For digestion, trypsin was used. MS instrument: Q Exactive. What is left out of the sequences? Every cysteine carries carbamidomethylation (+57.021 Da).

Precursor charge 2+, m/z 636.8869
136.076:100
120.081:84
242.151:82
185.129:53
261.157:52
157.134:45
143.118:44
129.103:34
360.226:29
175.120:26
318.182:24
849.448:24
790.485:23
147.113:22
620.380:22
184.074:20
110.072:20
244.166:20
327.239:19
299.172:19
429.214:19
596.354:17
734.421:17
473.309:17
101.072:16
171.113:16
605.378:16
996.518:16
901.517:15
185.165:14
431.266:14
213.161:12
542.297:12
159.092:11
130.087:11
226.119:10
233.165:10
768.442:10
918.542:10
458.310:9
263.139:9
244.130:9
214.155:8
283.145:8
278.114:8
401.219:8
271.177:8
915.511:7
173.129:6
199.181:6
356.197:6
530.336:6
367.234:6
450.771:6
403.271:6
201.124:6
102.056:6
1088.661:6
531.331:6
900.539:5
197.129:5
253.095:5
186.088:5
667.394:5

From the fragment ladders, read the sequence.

The neutral mass is 1271.759 Da for the 2+ precursor at m/z 636.8869.

y ladder from the C-terminus, baseline water + proton = 19.018:
y1 147.113: +128.095 = K
y2 261.157: +114.044 = N
y3 360.226: +99.069 = V
y4 473.309: +113.083 = L/I
y5 620.380: +147.071 = F
y7 790.485: +170.105 = maybe A + V, or G + L/I; order not shown
y8 918.542: +128.057 = Q
y10 1088.661: +170.119 = maybe A + V, or G + L/I; order not shown
Mass difference, last y ion to MH+: 184.11 = maybe A + L/I; order not shown

Start at 1.007 (a proton) and follow the b series from the N-terminus:
b2 185.129: +184.122 = maybe A + L/I; order not shown
b3 242.151: +57.022 = G

b 242.151 plus y 918.542 differs from the neutral mass plus two protons by 113.08 = L/I

Putting the steps together: [gap 184.122]GLQ[gap 170.105]FLVNK. This is not a full sequence. Any L could be I.

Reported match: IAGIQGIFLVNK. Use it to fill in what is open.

IA accounts for the 184.122 gap (calc. 184.121).
GI accounts for the 170.105 gap (calc. 170.106).
The peptide's calculated mass is 1271.760 Da.

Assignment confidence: 99%
Fragment annotation:
| m/z | ion |
|---|---|
| 147.113 | y1 |
| 261.157 | y2 |
| 360.226 | y3 |
| 473.309 | y4 |
| 620.380 | y5 |
| 367.234 | y6^2 |
| 790.485 | y7 |
| 918.542 | y8 |
| 1088.661 | y10 |
| 185.129 | b2 |
| 242.151 | b3 |
| 129.103 | y1-H2O |
| 130.087 | y1-NH3 |
| 244.130 | y2-NH3 |
| 901.517 | y8-NH3 |
| 157.134 | a2 |
| 214.155 | a3 |
| 143.118 | GI-CO internal |
| 171.113 | GI internal |
| 185.165 | LV-CO internal |
| 186.088 | QG internal |
| 213.161 | LV internal |
| 299.172 | GIQ internal |
| 318.182 | GIF internal |
| 356.197 | GIQG internal |
| 431.266 | GIFL internal |
| 101.072 | imm(Q) |
| 120.081 | imm(F) |